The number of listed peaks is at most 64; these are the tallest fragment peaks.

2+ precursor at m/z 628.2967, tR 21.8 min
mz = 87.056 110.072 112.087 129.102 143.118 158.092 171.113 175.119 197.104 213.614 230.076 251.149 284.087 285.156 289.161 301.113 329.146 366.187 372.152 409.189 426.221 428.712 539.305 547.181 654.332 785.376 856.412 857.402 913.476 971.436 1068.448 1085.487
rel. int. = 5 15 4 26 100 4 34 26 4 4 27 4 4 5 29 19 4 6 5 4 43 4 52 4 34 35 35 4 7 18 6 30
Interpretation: AVNDAMDIHGGR, confident
Molecular formula: C50H82N18O18S | Precursor mass error: +1.1 ppm | Cleavages seen: 9 of 11 | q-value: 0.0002 | Order not shown by the fragments: A1-V2
Fragment matches: 143.12 a2, 539.31 y5, 426.22 y4, 785.38 y7, 856.41 y8, 654.33 y6, 171.11 b2, 1085.49 y10, 289.16 y3, 230.08 int ND, 175.12 y1, 301.11 int NDA, 971.44 y9, 110.07 imm. H, 1068.45 y10-NH3, 285.16 b3, 87.06 imm. N, 251.15 int IH, 329.15 int VND, 409.19 y4-NH3, 112.09 imm. R-NH3, 158.09 y1-NH3, 428.71 y8++

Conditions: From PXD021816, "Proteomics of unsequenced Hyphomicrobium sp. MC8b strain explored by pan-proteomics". The sample analysed here came from Hyphomicrobium sp. MC8b. Conditions of this sample: strain: MC8b; material: cells; medium: mineral minimal medium; time: exponential phase; genome: PRJEB40967. Digestion of the proteins employed trypsin. Instrument used: Q Exactive HF.